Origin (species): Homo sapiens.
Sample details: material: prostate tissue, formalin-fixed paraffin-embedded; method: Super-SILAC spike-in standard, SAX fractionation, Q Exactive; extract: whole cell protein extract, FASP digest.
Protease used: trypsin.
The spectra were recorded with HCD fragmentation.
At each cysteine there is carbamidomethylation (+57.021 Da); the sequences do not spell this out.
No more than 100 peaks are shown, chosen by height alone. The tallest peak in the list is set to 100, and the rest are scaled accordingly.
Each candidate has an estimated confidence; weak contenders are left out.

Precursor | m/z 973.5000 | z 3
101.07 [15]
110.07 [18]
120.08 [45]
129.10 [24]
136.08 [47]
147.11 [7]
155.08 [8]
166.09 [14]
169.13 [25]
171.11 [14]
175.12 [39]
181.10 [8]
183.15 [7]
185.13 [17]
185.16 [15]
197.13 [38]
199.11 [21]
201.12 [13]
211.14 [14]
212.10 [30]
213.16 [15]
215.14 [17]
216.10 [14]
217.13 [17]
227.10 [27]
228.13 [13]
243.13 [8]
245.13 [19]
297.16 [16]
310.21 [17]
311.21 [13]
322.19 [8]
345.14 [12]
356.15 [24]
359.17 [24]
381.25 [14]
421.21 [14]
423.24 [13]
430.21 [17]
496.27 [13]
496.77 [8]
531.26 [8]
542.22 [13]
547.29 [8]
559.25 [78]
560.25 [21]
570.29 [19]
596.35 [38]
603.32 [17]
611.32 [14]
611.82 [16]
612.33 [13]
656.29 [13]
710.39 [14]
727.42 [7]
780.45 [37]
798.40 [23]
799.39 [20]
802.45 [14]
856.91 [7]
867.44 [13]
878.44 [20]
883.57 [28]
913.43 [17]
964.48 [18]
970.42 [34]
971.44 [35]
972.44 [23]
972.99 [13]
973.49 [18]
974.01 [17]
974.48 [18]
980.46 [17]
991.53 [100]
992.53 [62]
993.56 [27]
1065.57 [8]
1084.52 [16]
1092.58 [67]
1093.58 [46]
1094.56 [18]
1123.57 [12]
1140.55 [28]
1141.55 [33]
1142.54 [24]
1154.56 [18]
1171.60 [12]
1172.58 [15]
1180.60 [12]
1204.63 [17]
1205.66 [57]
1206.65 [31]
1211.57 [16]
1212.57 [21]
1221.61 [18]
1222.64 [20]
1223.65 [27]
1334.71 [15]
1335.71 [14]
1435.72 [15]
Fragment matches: 175.12 (y1 +R) | 423.24 (y3 +FT) | 570.29 (y4 +F) | 780.45 (y6 +PI) | 991.53 (y8 +PN) | 496.27 (y8 2+) | 1092.58 (y9 +T) | 1205.66 (y10 +I) | 245.13 (b2 +PF) | 359.17 (b3 +N) | 430.21 (b4 +A) | 559.25 (b5 +E) | 656.29 (b6 +P) | 1435.72 (b13) | 1171.60 (y20-NH3 2+) | 542.22 (b5-NH3) | 217.13 (a2) | 531.26 (a5) | 345.14 (int. TEN) | 421.21 (int. EPPP) | 120.08 (imm. F) | 136.08 (imm. Y) | 496.77 (y8 2+ iso1) | 560.25 (b5 iso1) | 992.53 (y8 iso1) | 1093.58 (y9 iso1) | 1206.65 (y10 iso1)
Top candidate: PFNAEPPPELLTENYITPNPIFFTR via the M+1 peak - 0.90
Modified residues: none
Intensity explained: 39%
Bond coverage: 13 of 24
From protein: Sulfite oxidase, mitochondrial (SUOX, P51687)
Protein's organism: Homo sapiens